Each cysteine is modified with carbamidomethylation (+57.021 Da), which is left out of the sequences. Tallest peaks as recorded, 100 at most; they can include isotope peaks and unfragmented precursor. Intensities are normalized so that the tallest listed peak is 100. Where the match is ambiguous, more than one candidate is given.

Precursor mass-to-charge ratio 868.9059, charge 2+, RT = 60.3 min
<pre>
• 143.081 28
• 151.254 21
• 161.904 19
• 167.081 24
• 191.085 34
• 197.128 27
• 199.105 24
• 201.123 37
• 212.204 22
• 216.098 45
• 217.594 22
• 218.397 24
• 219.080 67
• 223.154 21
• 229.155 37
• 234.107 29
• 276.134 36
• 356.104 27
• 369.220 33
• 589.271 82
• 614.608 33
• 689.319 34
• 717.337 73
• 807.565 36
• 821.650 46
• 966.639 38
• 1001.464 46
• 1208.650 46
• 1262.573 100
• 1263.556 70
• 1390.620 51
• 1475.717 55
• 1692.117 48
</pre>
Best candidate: SMVDRQPWFDQINT
How sure: very likely
PTMs: none; Monoisotopic mass: 1735.7988 Da; Mass error: -0.9 ppm; Bonds covered: 6 of 13; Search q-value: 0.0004; Species: Madurella mycetomatis; Specificity: one end was not made by the enzyme; Order not shown by the fragments: S1-M2, V3-R5, P7-D10, N13-T14
Fragment matches:
m/z 234.11: y2
m/z 219.08: b2
m/z 589.27: b5
m/z 717.34: b6
m/z 1262.57: b10
m/z 1390.62: b11
m/z 216.10: y2-H2O
m/z 191.09: a2

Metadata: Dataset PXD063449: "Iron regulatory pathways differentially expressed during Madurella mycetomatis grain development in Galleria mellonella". Sample source (organism): Madurella mycetomatis. Protease used: trypsin. Instrument: Q Exactive; fragmentation: HCD.